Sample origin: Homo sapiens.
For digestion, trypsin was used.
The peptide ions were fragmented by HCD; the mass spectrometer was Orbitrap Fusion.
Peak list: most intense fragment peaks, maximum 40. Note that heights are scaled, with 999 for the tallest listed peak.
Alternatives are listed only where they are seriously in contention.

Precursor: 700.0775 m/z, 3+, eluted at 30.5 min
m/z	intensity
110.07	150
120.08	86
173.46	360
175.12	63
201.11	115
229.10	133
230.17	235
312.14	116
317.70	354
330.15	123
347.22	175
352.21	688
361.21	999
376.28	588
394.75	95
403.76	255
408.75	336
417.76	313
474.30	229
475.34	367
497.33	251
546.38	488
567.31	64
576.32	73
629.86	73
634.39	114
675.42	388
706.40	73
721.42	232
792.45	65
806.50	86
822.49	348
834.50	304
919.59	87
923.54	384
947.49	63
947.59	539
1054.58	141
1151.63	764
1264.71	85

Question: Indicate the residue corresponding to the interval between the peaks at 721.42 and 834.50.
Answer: With a residue mass of 113.08, leucine or isoleucine (L/I) matches the gap of 113.08.

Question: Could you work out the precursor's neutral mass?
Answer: Neutral mass = 3 × (m/z − 1.00728) = 2097.211 Da.

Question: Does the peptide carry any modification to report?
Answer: Yes, it carries a TMT 6/10/11-plex tag on the N-terminus and a TMT 6/10/11-plex tag on K15.

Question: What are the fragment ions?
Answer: y1 (376.28); y2 (475.34); y3 (546.38); y4 (675.42); y5 (822.49); y6 (923.54); y7 (1054.58); y8 (1151.63); y8^2 (576.32); y9 (1264.71); b3 (497.33); b4 (634.39); b4^2 (317.70); b5 (721.42); b5^2 (361.21); b6 (834.50); b6^2 (417.76); b7 (947.59); b7^2 (474.30); y8-H2O^2 (567.31); y12-H2O^2 (792.45); b5-H2O^2 (352.21); b6-H2O^2 (408.75); b10-H2O^2 (629.86); a6 (806.50); a7 (919.59); PM-CO internal (201.11); PM internal (229.10); PMT-H2O internal (312.14); PMT internal (330.15); imm(H) (110.07); imm(F) (120.08); intact tag (230.17)

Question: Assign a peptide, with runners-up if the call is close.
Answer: (+229.16)-GPIHSILPMTFEAVK(+229.16)
P(correct): 99%
Runners-up: none close

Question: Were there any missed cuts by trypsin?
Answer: Zero.

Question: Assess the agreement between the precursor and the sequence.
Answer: By calculation the m/z is 700.0760, which means an error of +2.1 ppm.